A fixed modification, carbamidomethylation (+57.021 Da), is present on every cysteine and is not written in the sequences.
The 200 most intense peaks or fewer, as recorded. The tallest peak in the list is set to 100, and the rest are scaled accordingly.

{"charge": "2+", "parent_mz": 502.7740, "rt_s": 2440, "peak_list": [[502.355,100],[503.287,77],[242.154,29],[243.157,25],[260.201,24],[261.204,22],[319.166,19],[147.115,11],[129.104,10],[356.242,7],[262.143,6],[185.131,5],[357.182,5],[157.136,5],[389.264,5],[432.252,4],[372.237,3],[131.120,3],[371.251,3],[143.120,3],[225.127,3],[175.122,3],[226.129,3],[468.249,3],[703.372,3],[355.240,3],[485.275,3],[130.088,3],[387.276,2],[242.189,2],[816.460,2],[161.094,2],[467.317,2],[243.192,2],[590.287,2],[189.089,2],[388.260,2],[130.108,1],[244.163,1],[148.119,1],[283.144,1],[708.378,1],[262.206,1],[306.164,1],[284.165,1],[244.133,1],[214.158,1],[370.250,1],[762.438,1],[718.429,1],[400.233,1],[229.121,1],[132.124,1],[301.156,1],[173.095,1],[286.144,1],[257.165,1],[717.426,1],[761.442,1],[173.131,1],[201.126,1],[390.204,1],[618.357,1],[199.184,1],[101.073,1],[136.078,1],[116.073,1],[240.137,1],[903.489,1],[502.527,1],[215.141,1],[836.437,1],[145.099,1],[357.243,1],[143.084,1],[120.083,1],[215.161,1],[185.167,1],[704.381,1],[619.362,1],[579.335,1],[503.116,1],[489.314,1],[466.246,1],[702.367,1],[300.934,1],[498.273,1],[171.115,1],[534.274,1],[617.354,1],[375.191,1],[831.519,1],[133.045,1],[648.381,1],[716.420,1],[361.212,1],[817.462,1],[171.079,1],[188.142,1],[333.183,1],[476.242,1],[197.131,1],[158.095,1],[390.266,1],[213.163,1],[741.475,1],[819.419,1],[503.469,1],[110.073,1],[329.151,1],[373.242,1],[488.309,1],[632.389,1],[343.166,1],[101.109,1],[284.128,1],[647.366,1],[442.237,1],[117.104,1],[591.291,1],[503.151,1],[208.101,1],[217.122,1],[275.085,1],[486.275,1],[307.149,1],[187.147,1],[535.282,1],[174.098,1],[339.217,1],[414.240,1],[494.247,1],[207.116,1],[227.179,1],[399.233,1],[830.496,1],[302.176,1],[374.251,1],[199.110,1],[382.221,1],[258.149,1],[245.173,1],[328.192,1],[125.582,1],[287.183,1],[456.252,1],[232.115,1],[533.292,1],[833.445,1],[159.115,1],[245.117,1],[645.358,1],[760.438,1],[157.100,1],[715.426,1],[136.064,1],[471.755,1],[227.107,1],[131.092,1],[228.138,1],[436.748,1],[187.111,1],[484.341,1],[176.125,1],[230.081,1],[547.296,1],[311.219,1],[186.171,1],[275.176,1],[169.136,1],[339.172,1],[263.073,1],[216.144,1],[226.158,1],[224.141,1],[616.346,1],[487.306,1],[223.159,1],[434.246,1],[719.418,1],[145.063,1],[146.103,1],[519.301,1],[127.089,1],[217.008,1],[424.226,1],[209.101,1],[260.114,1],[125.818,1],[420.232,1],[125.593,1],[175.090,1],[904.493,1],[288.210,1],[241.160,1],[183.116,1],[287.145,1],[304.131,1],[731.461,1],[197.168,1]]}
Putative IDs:
- TSLLNDVDK: secure
Formula: C42H73N11O17; Mass error: +14.8 ppm; Precursor neutral mass: 1003.533 Da; Residues whose order the peaks leave open: none
Peak assignments:
147.12,y1
129.10,y1-18
262.14,y2
703.37,y6
130.09,y1-17
816.46,y7
161.09,a2
590.29,y5
189.09,b2
130.11,y1-18 isotope
148.12,y1 isotope
284.17,b3-18
244.13,y2-18
903.49,y8
704.38,y6 isotope
361.21,y3
817.46,y7 isotope
171.08,b2-18
476.24,y4
101.11,K immonium
591.29,y5 isotope
302.18,b3
245.12,y2-17
131.09,y1-17 isotope
904.49,y8 isotope
Likely co-fragmented peptide: GGCVIVLCK/2 at m/z 503.27, with b3 275.09, y2 307.15, y3 420.23, y4 519.30, y5 632.39, y6 731.46

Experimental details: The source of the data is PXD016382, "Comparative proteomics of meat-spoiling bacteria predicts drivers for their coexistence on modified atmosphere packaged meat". The protease used was trypsin. For these measurements the instrument was Q Exactive HF-X and fragmentation was done by HCD.